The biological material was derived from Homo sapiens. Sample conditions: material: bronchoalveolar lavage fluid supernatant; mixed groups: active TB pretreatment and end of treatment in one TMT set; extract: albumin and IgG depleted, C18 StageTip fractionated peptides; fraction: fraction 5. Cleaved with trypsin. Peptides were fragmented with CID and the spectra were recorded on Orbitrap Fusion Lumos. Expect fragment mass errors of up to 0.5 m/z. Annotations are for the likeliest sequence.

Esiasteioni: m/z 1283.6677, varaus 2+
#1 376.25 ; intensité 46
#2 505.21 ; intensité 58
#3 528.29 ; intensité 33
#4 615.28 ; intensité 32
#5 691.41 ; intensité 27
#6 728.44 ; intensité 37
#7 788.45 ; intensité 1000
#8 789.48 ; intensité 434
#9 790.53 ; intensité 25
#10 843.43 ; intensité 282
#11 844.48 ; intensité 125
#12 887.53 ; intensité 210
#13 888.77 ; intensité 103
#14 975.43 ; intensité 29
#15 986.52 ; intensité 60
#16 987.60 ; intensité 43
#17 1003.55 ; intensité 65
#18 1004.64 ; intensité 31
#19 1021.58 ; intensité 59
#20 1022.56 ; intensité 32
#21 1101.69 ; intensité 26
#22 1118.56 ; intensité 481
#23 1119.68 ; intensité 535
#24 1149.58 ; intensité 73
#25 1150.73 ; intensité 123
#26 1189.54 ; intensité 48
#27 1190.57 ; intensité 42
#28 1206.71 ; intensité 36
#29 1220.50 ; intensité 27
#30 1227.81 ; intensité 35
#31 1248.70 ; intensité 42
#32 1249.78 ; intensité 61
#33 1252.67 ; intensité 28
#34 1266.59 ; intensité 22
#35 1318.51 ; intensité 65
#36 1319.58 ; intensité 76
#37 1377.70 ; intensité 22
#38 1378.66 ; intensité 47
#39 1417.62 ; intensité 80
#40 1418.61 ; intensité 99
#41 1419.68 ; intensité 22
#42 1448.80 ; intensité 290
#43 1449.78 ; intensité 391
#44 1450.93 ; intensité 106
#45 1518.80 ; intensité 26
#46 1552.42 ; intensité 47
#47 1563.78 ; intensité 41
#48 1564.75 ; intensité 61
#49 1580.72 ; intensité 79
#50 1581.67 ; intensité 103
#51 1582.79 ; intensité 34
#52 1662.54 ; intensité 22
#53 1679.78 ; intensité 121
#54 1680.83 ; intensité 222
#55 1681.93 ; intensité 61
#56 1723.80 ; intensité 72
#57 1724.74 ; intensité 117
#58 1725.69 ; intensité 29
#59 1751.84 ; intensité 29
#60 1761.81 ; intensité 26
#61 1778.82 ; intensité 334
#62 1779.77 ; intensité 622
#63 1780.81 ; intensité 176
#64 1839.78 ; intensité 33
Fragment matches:
| m/z | ion |
|---|---|
| 376.25 | y1 +K(+229.16) |
| 505.21 | y2 +E |
| 691.41 | y3 +W |
| 788.45 | y4 +P |
| 887.53 | y5 +V |
| 1149.58 | y7 +YV |
| 1248.70 | y8 +V |
| 1377.70 | y9 +E |
| 1448.80 | y10 +A |
| 1723.80 | y12 +C(+57.02)N(+0.98) |
| 528.29 | b3 +(+229.16)-LGQ |
| 615.28 | b4 +S |
| 728.44 | b5 +L |
| 843.43 | b6 +D |
| 1003.55 | b7 +C(+57.02) |
| 1118.56 | b8 +N(+0.98) |
| 1189.54 | b9 +A |
| 1318.51 | b10 +E |
| 1417.62 | b11 +V |
| 1580.72 | b12 +Y |
| 1679.78 | b13 +V |
| 1778.82 | b14 +V |
| 1761.81 | b14-NH3 |
| 975.43 | a7 |
| 789.48 | y4 isotope |
| 844.48 | b6 isotope |
| 1004.64 | b7 isotope |
| 1190.57 | b9 isotope |
Top hit: (+229.16)-LGQSLDC(+57.02)N(+0.98)AEVYVVPWEK(+229.16)
Match confidence: 0.99
Mods: a TMT 6/10/11-plex tag on the N-terminus, carbamidomethylation on C7, deamidation on N8 and a TMT 6/10/11-plex tag on K18; Elemental formula: C110[13C]8H182N24[15N]2O35S; Explained intensity: 54%; Cleavages seen: 15 of 17; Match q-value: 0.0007; From protein: Kininogen-1 (KNG1, P01042); Location: 345-362; Species: Homo sapiens; Precursor neutral mass: 2565.321 Da; Stretches of unproven order: L1-Q3